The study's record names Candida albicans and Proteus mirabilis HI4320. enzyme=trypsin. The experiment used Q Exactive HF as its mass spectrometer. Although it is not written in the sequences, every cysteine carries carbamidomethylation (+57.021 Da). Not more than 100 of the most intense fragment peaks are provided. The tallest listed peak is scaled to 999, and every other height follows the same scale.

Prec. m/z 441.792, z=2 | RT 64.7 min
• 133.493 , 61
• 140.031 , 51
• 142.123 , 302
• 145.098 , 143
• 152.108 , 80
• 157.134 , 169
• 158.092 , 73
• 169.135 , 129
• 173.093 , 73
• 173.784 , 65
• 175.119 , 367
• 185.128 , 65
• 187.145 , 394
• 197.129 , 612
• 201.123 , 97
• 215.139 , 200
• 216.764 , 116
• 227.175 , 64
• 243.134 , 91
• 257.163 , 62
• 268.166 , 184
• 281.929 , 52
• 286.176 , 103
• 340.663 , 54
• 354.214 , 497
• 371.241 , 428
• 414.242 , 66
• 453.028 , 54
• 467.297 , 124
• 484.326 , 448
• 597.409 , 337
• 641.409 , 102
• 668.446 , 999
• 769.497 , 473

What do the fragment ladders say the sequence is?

The uncharged mass of the precursor at m/z 441.792 (2+) is 881.569 Da.

Starting from water plus a proton (19.018), the y series reads from the C-terminus:
y1 175.119: +156.101 = R
y3 371.241: +196.122 = possibly P + V (order not shown)
y4 484.326: +113.085 = L/I
y5 597.409: +113.083 = L/I
y6 668.446: +71.037 = A
y7 769.497: +101.051 = T
The gap from the last y ion to the whole peptide (MH+) is 113.08, which corresponds to L/I

Take a proton (1.007) as the start and read the b series from the N-terminus:
b2 215.139: +214.132 = possibly L/I + T (order not shown)
b3 286.176: +71.037 = A

So far the sequence reads LTALL[196.122 Da]R, with masses in place of the unread parts. Mass does not tell L from I, so L stands for either.

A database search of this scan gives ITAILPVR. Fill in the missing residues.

196.122: PV, 196.121 by calculation
Peptide mass: 881.570 Da (calculated).

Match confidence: almost certain, 99%
Labelled peaks:
- 145.098: int. TA-CO
- 157.134: int. AI-CO
- 158.092: y1-NH3
- 173.093: int. TA
- 175.119: y1
- 185.128: int. AI
- 187.145: a2
- 197.129: b2-H2O
- 215.139: b2
- 227.175: int. IL
- 257.163: y2-NH3
- 268.166: b3-H2O
- 286.176: b3
- 354.214: y3-NH3
- 371.241: y3
- 467.297: y4-NH3
- 484.326: y4
- 597.409: y5
- 668.446: y6
- 769.497: y7